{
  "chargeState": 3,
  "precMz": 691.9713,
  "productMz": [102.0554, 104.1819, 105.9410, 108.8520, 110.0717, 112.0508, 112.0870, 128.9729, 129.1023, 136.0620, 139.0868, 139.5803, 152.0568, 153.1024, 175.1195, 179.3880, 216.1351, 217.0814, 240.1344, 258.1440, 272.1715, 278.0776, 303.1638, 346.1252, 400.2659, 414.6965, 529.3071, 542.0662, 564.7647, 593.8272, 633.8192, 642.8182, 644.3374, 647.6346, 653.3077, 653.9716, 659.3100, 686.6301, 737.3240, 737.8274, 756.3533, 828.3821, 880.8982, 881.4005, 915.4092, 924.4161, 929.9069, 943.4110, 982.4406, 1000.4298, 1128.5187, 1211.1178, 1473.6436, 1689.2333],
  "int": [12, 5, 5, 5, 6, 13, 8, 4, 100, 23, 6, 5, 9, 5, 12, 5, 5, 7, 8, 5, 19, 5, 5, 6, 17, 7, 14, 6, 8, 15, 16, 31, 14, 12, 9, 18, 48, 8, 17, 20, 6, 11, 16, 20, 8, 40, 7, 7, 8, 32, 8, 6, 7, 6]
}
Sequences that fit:
- KSSSISEEKGDS[+79.9663]DDEKPR	almost certain
PTMs: phosphorylation on S12; Chemical formula: C79H133N24O39P; Explained intensity: 52%; Bonds covered: 7 of 17; Order not shown by the fragments: K1-S2, S4-D13
Ion assignments: 659.31 = prec-H3PO4+++ | 924.42 = y17-H3PO4++ | 1000.43 = y9-H3PO4 | 737.83 = y13-H3PO4++ isotope | 881.40 = y16-H3PO4++ isotope | 272.17 = y2 | 400.27 = y3 | 737.32 = y13-H3PO4++ | 880.90 = y16-H3PO4++ | 529.31 = y4 | 644.34 = y5 | 102.06 = E immonium | 175.12 = y1 | 828.38 = y7-H3PO4 | 112.09 = R-NH3 immonium | 240.13 = int. EK-H2O | 1128.52 = y10-H3PO4 | 564.76 = y10-H3PO4++ | 414.70 = y7-H3PO4++ | 943.41 = y8-H3PO4 | 217.08 = int. SE | 929.91 = y16++ | 1473.64 = y13-H3PO4 | 346.13 = int. SEE | 258.14 = int. EK | 216.14 = b2 | 303.16 = b3

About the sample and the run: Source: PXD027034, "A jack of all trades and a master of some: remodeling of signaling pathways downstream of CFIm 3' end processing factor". Species sampled: Homo sapiens. Sample conditions: material: cultured cells (cell line). MS/MS acquired on Q Exactive HF.